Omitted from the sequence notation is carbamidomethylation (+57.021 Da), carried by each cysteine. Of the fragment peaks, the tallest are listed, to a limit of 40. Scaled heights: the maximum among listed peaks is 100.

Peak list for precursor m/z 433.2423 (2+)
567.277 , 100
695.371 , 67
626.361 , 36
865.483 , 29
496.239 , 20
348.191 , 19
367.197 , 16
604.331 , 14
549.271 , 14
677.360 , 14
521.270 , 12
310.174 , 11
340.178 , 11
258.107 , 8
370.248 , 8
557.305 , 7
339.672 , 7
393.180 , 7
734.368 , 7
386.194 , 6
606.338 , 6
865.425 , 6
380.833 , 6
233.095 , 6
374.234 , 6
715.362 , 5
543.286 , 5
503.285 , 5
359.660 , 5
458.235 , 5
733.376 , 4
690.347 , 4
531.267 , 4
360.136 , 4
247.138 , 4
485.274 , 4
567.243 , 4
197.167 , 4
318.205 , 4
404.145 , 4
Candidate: GLKAEGYK
How sure: near certain, 99%
Runners-up: none in contention
Modifications: none
Explained intensity: 56%
Source protein: Two-component response regulator protein (CCNA_01351, A0A0H3C6A7)
Organism: Caulobacter vibrioides
Measured neutral mass: 864.470 Da
Order not shown by the fragments: G1-L2, Y7-K8
Interpreted peaks:
* 310.174 = y2 +YK
* 367.197 = y3 +G
* 496.239 = y4 +E
* 567.277 = y5 +A
* 695.371 = y6 +K
* 348.191 = y6++
* 370.248 = b4
* 549.271 = y5-H2O
* 677.360 = y6-H2O
* 339.672 = y6-NH3++
* 258.107 = int AEG

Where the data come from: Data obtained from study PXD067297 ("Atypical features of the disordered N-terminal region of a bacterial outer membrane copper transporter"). This sample is of Caulobacter vibrioides NA1000 origin. Conditions of this sample: strain: NA1000; medium: PYE. Peptides were generated by digestion with trypsin. Instrument of acquisition: timsTOF Pro.